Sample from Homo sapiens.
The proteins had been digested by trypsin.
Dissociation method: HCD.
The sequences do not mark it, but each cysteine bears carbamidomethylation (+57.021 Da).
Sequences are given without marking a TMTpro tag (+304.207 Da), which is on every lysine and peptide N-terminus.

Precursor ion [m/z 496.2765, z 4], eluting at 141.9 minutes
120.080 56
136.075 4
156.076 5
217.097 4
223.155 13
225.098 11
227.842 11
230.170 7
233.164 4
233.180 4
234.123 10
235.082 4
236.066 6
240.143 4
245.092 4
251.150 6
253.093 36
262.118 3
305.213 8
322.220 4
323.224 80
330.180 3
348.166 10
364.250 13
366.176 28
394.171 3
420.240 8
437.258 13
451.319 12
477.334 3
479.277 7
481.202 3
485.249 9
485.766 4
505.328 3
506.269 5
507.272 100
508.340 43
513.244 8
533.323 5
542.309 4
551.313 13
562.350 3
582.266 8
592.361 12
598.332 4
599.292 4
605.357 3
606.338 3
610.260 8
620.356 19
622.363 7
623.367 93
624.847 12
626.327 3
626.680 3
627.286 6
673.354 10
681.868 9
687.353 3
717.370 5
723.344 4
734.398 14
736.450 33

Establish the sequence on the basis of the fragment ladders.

The 4+ precursor at m/z 496.2765 corresponds to a neutral mass of 1981.077 Da.

The y ladder begins at 19.018 (water plus a proton) and is read from the C-terminus:
y1 451.319: +432.301 = K(+304.21)
y2 508.340: +57.021 = G
y3 623.367: +115.027 = maybe D
y4 736.450: +113.083 = L/I
Between the last y ion and the whole peptide (MH+): 1245.63 = a gap (residues unknown)

b series, reading in from the N-terminus, initial value a proton (1.007):
b1 420.240: +419.233 = D with the terminal +304.21
b2 507.272: +87.032 = S
b3 620.356: +113.084 = L/I
b4 734.398: +114.042 = N

From b 734.398, y 736.450 and the neutral mass: 512.24 = a gap (residues unknown)

Result: DSLN[512.24]L[115.027]GK, incomplete where a mass is shown. I and L are not distinguished.

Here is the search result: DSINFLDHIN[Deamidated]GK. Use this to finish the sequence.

FLDH accounts for the 512.24 gap (calc. 512.238).
N[Deamidated] accounts for the 115.027 gap (calc. 115.027).
Whole peptide: calculated 1981.077 Da, measured 1981.077.

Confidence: near certain, 99%
Labelled peaks:
- 451.319: y1+
- 508.340: y2+
- 623.367: y3+
- 736.450: y4+
- 437.258: y5++
- 330.180: y6+++
- 551.313: y7++
- 624.847: y8++
- 681.868: y9++
- 420.240: b1+
- 507.272: b2+
- 620.356: b3+
- 734.398: b4+
- 605.357: y3-H2O+
- 606.338: y3-NH3+
- 485.766: y6-H2O++
- 542.309: y7-H2O++
- 673.354: y9-NH3++
- 717.370: b4-NH3+
- 479.277: a2+
- 592.361: a3+
- 223.155: internal HI-CO
- 225.098: internal DH-CO
- 234.123: internal NF-CO
- 251.150: internal HI
- 253.093: internal DH
- 262.118: internal NF
- 366.176: internal LDH
- 481.202: internal DHIN[Deamidated]
- 513.244: internal FLDH
- 120.080: immonium F
- 305.213: intact tag